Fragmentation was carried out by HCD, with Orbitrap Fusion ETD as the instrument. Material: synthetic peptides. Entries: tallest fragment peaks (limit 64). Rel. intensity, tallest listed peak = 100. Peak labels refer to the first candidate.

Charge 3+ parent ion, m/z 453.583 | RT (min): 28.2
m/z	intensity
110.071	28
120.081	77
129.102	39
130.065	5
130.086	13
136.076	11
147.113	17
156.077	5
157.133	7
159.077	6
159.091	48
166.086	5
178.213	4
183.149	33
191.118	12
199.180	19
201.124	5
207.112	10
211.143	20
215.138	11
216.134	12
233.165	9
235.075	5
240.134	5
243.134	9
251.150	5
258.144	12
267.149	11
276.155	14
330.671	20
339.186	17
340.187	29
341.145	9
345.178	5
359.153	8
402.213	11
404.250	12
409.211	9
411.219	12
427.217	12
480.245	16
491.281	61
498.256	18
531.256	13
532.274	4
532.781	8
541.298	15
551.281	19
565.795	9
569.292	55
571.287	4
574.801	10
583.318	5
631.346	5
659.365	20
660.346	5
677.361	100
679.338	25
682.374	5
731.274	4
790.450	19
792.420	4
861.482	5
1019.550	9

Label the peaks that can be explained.
147.113 -> y1 +K, 276.155 -> y2 +E, 404.250 -> y3 +K, 491.281 -> y4 +S, 677.361 -> y5 +W, 339.186 -> y5 2+, 790.450 -> y6 +I, 861.482 -> y7 +A, 1019.550 -> y9 +SA, 574.801 -> y10 2+ +E, 631.346 -> y11 2+ +L, 211.143 -> b2 +PL, 340.187 -> b3 +E, 427.217 -> b4 +S, 498.256 -> b5 +A, 569.292 -> b6 +A, 682.374 -> b7 +I, 129.102 -> y1-H2O, 130.086 -> y1-NH3, 258.144 -> y2-H2O, 130.065 -> y2-NH3 2+, 330.671 -> y5-NH3 2+, 565.795 -> y10-H2O 2+, 409.211 -> b4-H2O, 480.245 -> b5-H2O, 551.281 -> b6-H2O, 183.149 -> a2, 541.298 -> a6, 159.077 -> int(SA), 215.138 -> int(LE-CO), 216.134 -> int(SK), 243.134 -> int(LE), 345.178 -> int(SKE), 359.153 -> int(ESAA), 402.213 -> int(WSK), 531.256 -> int(WSKE), 159.091 -> immonium W

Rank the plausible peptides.
PLESAAIWSKEK (confidence 99%)